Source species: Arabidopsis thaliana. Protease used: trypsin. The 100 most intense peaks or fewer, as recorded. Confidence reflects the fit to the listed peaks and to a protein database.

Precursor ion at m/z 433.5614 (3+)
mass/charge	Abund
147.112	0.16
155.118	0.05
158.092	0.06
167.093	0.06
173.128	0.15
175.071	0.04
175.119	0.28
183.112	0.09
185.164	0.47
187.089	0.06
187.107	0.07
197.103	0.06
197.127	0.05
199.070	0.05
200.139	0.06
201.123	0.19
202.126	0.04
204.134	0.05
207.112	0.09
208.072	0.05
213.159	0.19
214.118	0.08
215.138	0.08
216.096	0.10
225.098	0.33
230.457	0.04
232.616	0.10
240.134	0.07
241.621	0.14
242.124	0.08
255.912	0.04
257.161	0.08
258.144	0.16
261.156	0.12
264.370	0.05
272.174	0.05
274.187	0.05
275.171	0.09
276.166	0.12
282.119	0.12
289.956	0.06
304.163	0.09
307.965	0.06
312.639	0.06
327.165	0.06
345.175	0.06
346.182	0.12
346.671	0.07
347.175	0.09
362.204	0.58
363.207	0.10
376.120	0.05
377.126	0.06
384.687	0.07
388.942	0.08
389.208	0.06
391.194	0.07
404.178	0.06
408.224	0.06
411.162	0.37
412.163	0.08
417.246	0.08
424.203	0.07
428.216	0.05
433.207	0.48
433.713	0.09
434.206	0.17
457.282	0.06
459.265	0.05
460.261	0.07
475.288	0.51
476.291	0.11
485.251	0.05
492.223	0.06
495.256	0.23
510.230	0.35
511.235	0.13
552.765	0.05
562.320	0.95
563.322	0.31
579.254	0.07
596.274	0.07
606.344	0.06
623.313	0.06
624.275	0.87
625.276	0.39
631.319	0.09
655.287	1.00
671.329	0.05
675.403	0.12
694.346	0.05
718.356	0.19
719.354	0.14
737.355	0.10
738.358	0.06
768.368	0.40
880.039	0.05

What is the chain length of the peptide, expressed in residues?
It has 12 residues.

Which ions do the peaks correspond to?
y_1 147.112 | y_2 275.171 | y_3 362.204 | y_4 475.288 | y_5 562.320 | y_6 675.403 | b_2 225.098 | b_3 282.119 | b_4 411.162 | b_5 510.230 | b_6 624.275 | b_6^2+ 312.639 | b_7 737.355 | y_2-H2O 257.161 | y_2-NH3 258.144 | y_3-NH3 345.175 | y_4-H2O 457.282 | b_5-H2O 492.223 | a_2 197.103 | a_6 596.274 | int(IS-CO) 173.128 | int(IS-H2O) 183.112 | int(IS) 201.123 | int(VN) 214.118 | int(SQ) 216.096 | int(IS) isotope 202.126 | y_3 isotope 363.207 | b_4 isotope 412.163 | y_4 isotope 476.291 | b_5 isotope 511.235 | y_5 isotope 563.322 | b_6 isotope 625.276 | b_7 isotope 738.358

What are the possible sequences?
SHGEVNISLSQK
Confidence in the match: high, 99%
Runners-up: none

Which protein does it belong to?
Eukaryotic translation initiation factor 4G (EIF4G, Q76E23), residues 537 to 548 (shared; other genes: 3).

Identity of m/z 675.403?
m/z: 675.403 | Ion: y_6 | Description: the last 6 residues (ISLSQK), charge 1+

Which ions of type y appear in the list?
y1, y2, y3, y4, y5 and y6.